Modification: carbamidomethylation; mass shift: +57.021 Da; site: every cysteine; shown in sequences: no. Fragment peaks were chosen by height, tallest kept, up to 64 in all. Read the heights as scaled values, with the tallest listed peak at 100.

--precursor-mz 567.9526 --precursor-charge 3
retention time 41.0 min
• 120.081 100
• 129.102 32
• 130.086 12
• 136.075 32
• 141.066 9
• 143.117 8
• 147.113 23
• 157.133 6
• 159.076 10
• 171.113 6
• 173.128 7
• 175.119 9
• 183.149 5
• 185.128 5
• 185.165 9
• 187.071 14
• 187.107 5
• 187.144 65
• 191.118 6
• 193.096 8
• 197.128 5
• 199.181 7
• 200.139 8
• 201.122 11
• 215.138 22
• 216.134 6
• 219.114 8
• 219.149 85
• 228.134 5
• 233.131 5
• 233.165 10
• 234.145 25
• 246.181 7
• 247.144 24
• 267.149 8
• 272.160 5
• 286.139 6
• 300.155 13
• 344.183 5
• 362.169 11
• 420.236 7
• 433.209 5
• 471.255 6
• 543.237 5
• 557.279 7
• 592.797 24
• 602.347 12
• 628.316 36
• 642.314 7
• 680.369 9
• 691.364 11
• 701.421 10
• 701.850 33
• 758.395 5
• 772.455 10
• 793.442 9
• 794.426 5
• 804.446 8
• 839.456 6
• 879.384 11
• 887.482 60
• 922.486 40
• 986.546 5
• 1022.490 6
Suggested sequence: ADIFAAGDHIDATAVSK - 0.99
Elemental formula: C74H116N20O26 | Calculated mass: 1700.8370 Da | Precursor mass error: -0.6 ppm | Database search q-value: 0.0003 | Order taken from the database: A1-D2, G7-D8, D11-V15
Labelled peaks:
120.081  immonium F
129.102  y1-H2O+
130.086  y1-NH3+
147.113  y1+
159.076  a2+
187.071  b2+
216.134  y2-H2O+
234.145  y2+
272.160  a3+
300.155  b3+
471.255  y9++
557.279  y11++
592.797  y12++
628.316  y13++
691.364  y7+
701.850  y14++
758.395  y15++
804.446  y8+

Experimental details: The protease here was trypsin.